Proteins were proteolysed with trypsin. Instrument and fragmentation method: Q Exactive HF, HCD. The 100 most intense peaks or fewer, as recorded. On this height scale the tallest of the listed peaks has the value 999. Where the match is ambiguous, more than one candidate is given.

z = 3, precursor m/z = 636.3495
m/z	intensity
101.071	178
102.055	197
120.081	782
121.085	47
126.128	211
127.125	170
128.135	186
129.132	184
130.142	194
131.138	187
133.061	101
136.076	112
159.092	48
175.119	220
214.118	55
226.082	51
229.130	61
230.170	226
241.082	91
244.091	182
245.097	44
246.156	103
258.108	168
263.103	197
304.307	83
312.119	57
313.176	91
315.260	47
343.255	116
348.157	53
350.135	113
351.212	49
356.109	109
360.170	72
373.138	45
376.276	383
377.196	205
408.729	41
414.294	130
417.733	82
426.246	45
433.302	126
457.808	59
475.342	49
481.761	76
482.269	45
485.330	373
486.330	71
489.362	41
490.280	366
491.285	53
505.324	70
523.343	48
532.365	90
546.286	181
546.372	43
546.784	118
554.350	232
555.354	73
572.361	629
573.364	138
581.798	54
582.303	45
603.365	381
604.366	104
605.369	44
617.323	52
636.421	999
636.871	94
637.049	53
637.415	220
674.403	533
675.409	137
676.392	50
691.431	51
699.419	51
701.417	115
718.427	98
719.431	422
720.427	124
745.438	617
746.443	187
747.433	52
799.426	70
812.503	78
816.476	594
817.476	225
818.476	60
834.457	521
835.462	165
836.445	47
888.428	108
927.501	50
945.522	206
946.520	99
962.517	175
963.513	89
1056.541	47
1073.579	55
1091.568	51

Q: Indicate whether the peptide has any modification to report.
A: Yep: a TMT 6/10/11-plex tag on the N-terminus.

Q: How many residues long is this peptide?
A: Residue count: 16.

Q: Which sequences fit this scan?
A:
- [TMT6plex]-IAASFDQEAAAILMAR (prob. 99%)

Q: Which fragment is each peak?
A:
mz,ion
120.081,Imm-F
572.361,b4
745.438,y7
816.476,y8
674.403,y6
834.457,b6
719.431,b5
603.365,y5
485.330,b3
490.280,y4
554.350,b4-H2O
230.170,whole tag
817.476,y8 M+1
175.119,y1
126.128,reporter
945.522,y9
377.196,y3
263.103,internal FD
102.055,Imm-E
130.142,reporter
746.443,y7 M+1
131.138,reporter
128.135,reporter
129.132,reporter
244.091,internal DQ
101.071,Imm-Q
962.517,b7
127.125,reporter
258.108,internal QE
835.462,b6 M+1
573.364,b4 M+1
675.409,y6 M+1
414.294,b2
343.255,b1
701.417,b5-H2O
350.135,internal SFD
604.366,y5 M+1
246.156,y2
946.520,y9 M+1
963.513,b7 M+1
555.354,b4-H2O M+1
360.170,y3-NH3
486.330,b3 M+1
229.130,y2-NH3
818.476,y8 M+2
214.118,internal AAA
1073.579,y10
491.285,y4 M+1
1091.568,b8
691.431,a5
927.501,y9-H2O
315.260,a1
1056.541,y10-NH3
121.085,Imm-F M+1
373.138,internal DQE
605.369,y5 M+2
245.097,internal DQ M+1